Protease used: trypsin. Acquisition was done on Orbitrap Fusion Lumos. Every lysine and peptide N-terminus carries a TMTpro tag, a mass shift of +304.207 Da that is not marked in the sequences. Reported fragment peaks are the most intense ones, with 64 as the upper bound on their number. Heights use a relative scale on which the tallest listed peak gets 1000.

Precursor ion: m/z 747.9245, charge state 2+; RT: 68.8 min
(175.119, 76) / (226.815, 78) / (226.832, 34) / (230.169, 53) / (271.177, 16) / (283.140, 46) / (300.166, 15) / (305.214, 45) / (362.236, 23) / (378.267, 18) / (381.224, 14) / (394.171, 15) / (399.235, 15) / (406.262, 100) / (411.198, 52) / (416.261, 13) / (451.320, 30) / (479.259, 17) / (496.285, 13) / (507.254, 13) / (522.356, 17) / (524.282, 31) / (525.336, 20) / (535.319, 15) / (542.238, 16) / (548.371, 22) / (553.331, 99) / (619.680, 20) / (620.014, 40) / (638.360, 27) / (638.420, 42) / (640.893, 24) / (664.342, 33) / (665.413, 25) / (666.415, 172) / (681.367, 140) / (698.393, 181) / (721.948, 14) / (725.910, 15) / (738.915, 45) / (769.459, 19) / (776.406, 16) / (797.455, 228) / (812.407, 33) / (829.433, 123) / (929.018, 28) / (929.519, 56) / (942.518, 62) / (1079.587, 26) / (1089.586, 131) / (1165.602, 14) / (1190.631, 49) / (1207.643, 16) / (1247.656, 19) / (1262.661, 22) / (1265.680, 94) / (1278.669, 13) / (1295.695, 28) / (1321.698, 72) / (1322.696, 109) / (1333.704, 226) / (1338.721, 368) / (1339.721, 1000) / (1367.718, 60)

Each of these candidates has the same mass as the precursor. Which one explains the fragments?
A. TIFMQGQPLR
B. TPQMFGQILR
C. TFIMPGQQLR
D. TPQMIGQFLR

Answer: C
Matching the b and y ions to the spectrum gives 8 for A, 4 for B, 12 for C and 4 for D.

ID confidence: secure, 99%
Interpreted peaks:
* 175.119 = y1
* 271.177 = y2-NH3
* 283.140 = internal PGQ
* 305.214 = cleaved tag
* 378.267 = a1
* 399.235 = y3-NH3
* 406.262 = b1
* 411.198 = internal PGQQ
* 416.261 = y3
* 524.282 = internal PGQQL
* 525.336 = a2
* 535.319 = b2-H2O
* 553.331 = b2
* 638.420 = a3
* 666.415 = b3
* 681.367 = y6-NH3
* 698.393 = y6
* 738.915 = parent-H2O++
* 769.459 = a4
* 797.455 = b4
* 812.407 = y7-NH3
* 829.433 = y7
* 942.518 = y8
* 1079.587 = b7
* 1089.586 = y9
* 1207.643 = b8